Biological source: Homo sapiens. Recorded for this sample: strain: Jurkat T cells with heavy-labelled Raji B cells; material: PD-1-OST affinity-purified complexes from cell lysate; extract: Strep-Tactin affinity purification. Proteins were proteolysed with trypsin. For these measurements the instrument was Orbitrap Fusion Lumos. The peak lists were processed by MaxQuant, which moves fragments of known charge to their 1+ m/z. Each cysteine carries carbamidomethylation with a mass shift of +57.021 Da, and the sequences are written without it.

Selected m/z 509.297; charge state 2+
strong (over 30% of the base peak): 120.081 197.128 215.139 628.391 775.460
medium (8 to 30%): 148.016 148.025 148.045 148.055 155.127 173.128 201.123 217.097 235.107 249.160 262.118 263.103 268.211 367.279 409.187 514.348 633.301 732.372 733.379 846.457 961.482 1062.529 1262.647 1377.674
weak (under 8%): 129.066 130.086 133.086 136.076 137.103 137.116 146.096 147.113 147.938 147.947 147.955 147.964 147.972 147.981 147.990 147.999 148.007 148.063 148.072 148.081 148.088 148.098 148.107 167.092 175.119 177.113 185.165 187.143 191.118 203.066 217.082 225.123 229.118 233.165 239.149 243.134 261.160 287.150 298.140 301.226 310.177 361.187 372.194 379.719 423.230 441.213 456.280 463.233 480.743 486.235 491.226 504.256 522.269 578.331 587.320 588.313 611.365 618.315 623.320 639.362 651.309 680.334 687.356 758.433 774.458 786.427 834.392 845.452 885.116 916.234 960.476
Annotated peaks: 120.081 = imm(F), 137.116 = y1-H2O, 155.127 = y1, 215.139 = a2, 225.123 = b2-H2O, 233.165 = int. IF-CO, 243.134 = b2, 261.160 = int. IF, 262.118 = int. FN, 268.211 = y2, 361.187 = int. NFV, 367.279 = y3, 372.194 = b3-H2O, 379.719 = y6-NH3 2+, 409.187 = int. FNF, 486.235 = b4-H2O, 514.348 = y4, 522.269 = int. IFNF, 611.365 = y5-NH3, 623.320 = a5, 628.391 = y5, 633.301 = b5-H2O, 651.309 = b5, 732.372 = b6-H2O, 758.433 = y6-NH3, 775.460 = y6, 845.452 = b7-H2O
Top candidate: EIFNFVLK(+8) (very strong)
PTMs: a heavy SILAC label on K8; Elemental formula: C44[13C]6H76N8[15N]2O12; Theoretical neutral mass: 1016.5786 Da; Share of listed intensity explained: 55%; Backbone bonds with an ion: 6 of 7; Residues whose order the peaks leave open: E1-I2